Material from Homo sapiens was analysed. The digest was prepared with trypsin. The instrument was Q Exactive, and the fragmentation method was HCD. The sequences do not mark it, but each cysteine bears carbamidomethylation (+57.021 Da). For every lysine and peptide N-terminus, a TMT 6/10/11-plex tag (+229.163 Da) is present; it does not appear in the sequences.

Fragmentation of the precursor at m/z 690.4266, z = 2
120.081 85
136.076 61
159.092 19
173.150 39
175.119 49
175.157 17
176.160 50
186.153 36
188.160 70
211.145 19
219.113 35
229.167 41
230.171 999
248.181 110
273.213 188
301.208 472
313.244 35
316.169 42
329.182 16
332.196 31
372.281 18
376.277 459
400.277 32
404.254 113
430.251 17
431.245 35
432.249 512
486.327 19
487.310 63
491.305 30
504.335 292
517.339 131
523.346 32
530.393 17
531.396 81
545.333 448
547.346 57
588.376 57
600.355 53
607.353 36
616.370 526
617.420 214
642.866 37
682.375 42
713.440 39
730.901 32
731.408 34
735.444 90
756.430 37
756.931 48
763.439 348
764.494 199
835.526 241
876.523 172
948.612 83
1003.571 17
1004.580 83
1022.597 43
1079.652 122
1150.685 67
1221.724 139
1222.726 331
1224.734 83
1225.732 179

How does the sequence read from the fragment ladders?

In neutral form, the 2+ precursor at m/z 690.4266 has a mass of 1378.839 Da.

Stepping through the y ions from the C-terminus, beginning from water plus a proton (19.018):
y1 376.277: +357.259 = K(+229.16)
y2 504.335: +128.058 = Q
y3 617.420: +113.085 = L/I
y4 764.494: +147.074 = F
y5 835.526: +71.032 = A
y6 948.612: +113.086 = L/I
y7 1079.652: +131.040 = M
Gap from the last y ion to MH+: 300.19 = A with the terminal +229.16

With a proton (1.007) as the starting point, the b ladder from the N-terminus reads:
b1 301.208: +300.201 = A with the terminal +229.16
b2 432.249: +131.041 = M
b3 545.333: +113.084 = L/I
b4 616.370: +71.037 = A
b5 763.439: +147.069 = F
b6 876.523: +113.084 = L/I
b7 1004.580: +128.057 = Q
MH+ - H2O - last b ion: 357.26 = K(+229.16)

Calculated mass 1378.841 Da; matched peptide AMLAFLQK. These steps cannot tell L from I.

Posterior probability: 0.99
Marked peaks: 230.171 cleaved tag, 616.370 b4, 432.249 b2, 301.208 b1, 376.277 y1, 545.333 b3, 763.439 b5, 504.335 y2, 835.526 y5, 617.420 y3, 764.494 y4, 273.213 a1, 876.523 b6, 517.339 a3, 1079.652 y7, 404.254 a2, 735.444 a5, 120.081 imm. F, 948.612 y6, 1004.580 b7, 487.310 y2-NH3, 588.376 a4, 316.169 int. MLA, 219.113 int. AF, 332.196 int. LAF, 486.327 y2-H2O